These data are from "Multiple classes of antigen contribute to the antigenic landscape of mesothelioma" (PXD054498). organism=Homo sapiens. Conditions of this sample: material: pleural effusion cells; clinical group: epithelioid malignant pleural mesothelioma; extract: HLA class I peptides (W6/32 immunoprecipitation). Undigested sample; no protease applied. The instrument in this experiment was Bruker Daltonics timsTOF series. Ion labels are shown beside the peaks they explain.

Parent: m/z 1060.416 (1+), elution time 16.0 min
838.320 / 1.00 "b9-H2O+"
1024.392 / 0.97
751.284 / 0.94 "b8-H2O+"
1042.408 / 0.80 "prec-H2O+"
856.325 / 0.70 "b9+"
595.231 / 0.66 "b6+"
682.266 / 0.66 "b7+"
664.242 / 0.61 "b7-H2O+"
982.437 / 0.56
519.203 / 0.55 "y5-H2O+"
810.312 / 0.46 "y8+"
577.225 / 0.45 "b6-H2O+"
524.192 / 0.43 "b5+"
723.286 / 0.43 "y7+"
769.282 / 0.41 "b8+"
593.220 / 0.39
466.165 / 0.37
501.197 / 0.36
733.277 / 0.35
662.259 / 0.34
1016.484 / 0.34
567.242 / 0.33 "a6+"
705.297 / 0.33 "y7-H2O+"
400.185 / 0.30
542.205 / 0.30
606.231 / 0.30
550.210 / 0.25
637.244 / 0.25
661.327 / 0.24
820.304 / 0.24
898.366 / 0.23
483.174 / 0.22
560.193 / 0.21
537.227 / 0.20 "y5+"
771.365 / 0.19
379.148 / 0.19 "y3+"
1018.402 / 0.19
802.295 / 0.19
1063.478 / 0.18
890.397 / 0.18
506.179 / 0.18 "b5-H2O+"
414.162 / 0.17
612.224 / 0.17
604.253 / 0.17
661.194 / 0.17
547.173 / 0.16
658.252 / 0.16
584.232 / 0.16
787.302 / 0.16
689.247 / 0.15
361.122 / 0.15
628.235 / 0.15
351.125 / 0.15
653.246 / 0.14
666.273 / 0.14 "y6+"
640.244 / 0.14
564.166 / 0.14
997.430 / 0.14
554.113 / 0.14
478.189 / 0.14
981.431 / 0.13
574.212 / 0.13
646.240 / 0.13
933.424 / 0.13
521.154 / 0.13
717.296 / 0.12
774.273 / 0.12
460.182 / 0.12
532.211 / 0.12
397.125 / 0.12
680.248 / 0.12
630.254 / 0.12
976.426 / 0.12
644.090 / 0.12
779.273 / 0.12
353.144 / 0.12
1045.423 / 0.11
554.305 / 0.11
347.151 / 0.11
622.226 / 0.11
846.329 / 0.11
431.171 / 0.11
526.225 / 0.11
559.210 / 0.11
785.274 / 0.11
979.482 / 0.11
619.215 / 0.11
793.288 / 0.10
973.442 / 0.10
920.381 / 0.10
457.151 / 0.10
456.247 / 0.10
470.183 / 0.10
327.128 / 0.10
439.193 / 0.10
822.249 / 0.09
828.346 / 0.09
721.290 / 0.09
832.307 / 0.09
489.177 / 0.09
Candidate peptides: {"YSSGEASSSW": "99%"}
PTMs: none; Formula: C45H61N11O19; Calculated mass: 1059.4145 Da; Backbone bonds with an ion: 8 of 9; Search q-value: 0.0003; Protein match: Activating molecule in BECN1-regulated autophagy protein 1 (AMBRA1, Q9C0C7); Protein positions: 591-600; Organism: Homo sapiens; Residues the ladder does not order: Y1-S2